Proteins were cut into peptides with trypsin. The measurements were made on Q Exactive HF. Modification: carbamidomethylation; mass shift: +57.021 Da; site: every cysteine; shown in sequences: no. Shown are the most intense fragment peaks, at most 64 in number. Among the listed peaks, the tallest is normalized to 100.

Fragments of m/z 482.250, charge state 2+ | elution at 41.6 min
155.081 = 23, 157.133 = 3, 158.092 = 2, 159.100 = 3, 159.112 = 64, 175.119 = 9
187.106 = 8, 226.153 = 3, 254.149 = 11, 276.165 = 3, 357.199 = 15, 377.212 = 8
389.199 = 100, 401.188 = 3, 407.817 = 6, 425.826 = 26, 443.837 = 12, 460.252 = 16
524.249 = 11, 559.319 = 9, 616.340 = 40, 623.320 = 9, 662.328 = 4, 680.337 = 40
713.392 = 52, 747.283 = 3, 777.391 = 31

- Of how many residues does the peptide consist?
  Length: 9 residues.

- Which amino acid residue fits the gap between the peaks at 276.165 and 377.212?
  The gap equals 101.047 and corresponds to threonine (T), which has a residue mass of 101.048.

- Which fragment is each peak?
  m/z 155.08: int PG
m/z 158.09: y1-NH3
m/z 159.11: a2
m/z 175.12: y1
m/z 187.11: b2
m/z 254.15: int VPG
m/z 276.17: y2
m/z 357.20: y7-CH4SO^2
m/z 377.21: y3
m/z 389.20: y7^2
m/z 460.25: y4-CH4SO
m/z 524.25: y4
m/z 559.32: y5-CH4SO
m/z 616.34: y6-CH4SO
m/z 623.32: y5
m/z 662.33: y6-H2O
m/z 680.34: y6
m/z 713.39: y7-CH4SO
m/z 777.39: y7

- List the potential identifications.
  SVPGVM(ox)TTR (0.99)